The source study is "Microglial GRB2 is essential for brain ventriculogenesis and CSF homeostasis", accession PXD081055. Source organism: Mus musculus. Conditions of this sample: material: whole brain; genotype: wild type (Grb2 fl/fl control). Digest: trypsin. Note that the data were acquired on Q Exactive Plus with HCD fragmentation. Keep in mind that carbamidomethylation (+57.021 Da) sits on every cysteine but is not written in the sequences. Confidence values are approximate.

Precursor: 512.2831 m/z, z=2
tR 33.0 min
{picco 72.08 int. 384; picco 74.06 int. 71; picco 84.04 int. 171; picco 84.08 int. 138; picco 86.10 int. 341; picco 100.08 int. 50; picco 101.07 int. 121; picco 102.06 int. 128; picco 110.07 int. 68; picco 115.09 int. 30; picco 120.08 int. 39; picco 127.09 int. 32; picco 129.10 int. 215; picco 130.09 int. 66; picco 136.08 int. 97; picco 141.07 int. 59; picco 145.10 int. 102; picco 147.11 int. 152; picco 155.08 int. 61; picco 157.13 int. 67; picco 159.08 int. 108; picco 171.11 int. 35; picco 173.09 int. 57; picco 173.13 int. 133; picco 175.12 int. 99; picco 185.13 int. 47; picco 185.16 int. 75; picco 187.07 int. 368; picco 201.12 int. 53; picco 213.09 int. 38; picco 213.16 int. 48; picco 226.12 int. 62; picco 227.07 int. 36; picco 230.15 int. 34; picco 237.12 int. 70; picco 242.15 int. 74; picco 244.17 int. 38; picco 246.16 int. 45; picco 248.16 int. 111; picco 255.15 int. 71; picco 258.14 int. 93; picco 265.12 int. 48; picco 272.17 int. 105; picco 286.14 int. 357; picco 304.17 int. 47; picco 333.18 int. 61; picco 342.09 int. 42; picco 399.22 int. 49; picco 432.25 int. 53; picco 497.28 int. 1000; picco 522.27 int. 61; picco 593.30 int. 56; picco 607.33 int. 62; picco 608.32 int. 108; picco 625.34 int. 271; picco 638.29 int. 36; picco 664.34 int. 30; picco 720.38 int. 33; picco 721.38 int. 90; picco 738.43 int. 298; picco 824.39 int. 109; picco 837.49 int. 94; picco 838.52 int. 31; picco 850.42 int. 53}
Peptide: GEVLQPQPR (very strong)
Modifications: none; Monoisotopic mass: 1022.5509 Da; Error: +0.7 ppm; Bond coverage: 6 of 8; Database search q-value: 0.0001; Source protein: Catechol O-methyltransferase domain-containing protein 1 (Comtd1, Q8BIG7); Protein positions: 217-225; Taxon: Mus musculus; Neutral mass: 1022.552 Da
Assigned peaks: [(72.08, "imm V"), (84.04, "imm E-H2O"), (86.10, "imm L/I"), (101.07, "imm Q"), (102.06, "imm E"), (159.08, "a2+"), (175.12, "y1+"), (185.16, "internal VL-CO"), (187.07, "b2+"), (213.16, "internal VL"), (226.12, "internal QP"), (242.15, "internal LQ"), (255.15, "y2-NH3+"), (258.14, "a3+"), (272.17, "y2+"), (286.14, "b3+"), (399.22, "b4+"), (497.28, "y4+"), (608.32, "y5-NH3+"), (625.34, "y5+"), (738.43, "y6+"), (837.49, "y7+")]